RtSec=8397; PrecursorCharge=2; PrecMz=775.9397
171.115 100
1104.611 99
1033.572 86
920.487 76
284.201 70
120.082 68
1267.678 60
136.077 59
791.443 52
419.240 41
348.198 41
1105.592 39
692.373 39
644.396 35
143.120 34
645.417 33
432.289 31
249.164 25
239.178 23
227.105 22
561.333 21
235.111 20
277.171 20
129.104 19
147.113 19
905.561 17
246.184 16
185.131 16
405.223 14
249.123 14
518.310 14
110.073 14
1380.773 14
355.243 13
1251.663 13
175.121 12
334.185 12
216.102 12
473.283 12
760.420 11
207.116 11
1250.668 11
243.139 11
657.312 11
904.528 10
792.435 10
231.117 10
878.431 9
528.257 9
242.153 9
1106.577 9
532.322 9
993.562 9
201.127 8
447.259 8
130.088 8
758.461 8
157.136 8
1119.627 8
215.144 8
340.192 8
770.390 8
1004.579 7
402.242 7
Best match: VALYALEVMESVVK - 99%
Modifications: none; Mass error: +14.4 ppm; Share of listed intensity explained: 60%; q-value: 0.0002; From protein: Hepatocyte growth factor-regulated tyrosine kinase substrate (HGS, O14964); Residues: 60-73
Assignments: 129.104 y1-18, 130.088 y1-17, 136.077 Y immonium, 143.120 a2, 147.113 y1, 157.136 internal-AL-28, 171.115 b2, 185.131 internal-AL, 207.116 internal-YA-28, 215.144 internal-LE-28, 231.117 internal-VM, 235.111 internal-YA, 243.139 internal-LE, 246.184 y2, 284.201 b3, 348.198 internal-ALY, 432.289 y4, 561.333 y5, 692.373 y6, 791.443 y7, 920.487 y8, 1033.572 y9, 1104.611 y10, 1267.678 y11, 1380.773 y12

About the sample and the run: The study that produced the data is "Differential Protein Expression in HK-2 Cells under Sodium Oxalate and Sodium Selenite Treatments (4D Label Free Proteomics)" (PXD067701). Sample species: Homo sapiens. Sample conditions: strain: HK-2; material: cells; treatment: sodium oxalate. Proteolysis: trypsin. The fragmentation method was HCD, and the measurements were made on Q Exactive.